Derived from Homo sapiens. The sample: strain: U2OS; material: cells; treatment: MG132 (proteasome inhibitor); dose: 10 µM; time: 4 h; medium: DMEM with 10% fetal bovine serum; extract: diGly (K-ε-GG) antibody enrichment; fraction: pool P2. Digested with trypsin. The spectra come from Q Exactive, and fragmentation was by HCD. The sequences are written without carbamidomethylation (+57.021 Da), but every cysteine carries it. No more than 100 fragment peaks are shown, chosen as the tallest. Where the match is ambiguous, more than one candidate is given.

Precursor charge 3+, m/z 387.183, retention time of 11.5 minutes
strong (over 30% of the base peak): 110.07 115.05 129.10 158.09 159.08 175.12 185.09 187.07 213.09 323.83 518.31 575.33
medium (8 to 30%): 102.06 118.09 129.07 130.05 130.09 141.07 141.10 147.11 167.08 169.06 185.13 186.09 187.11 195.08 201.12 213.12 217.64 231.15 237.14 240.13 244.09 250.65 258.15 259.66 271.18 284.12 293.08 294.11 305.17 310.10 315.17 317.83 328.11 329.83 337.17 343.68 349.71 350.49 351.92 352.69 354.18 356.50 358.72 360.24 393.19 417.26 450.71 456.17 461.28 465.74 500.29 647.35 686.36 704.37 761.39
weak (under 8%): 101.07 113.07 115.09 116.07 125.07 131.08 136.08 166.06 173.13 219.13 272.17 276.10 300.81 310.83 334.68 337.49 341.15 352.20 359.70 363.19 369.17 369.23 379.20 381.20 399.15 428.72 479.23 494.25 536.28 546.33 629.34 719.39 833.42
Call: DPDAGEGTK(+114.04)R - 0.99
Mods: a diglycine remnant of ubiquitin on K9
Formula: C45H74N16O20
Cleavages seen: 8 of 9
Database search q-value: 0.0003
Order not fixed by the main ion series: D1-P2
Fragment ions: y1 = 175.12; a2 = 185.09; b2 = 213.09; y3 = 518.31; y4 = 575.33; y1-NH3 = 158.09; imm E = 102.06; b3 = 328.11; y2 = 417.26; y3²⁺ = 259.66; y5 = 704.37; y6 = 761.39; internal DAG = 244.09; y5-H2O²⁺ = 343.68; y5²⁺ = 352.69; b2-H2O = 195.08; y3-H2O²⁺ = 250.65; b5 = 456.17; y5-H2O = 686.36; internal PDA = 284.12; y3-H2O = 500.29; b3-H2O = 310.10; y6²⁺ = 381.20; internal PDAG = 341.15; b4 = 399.15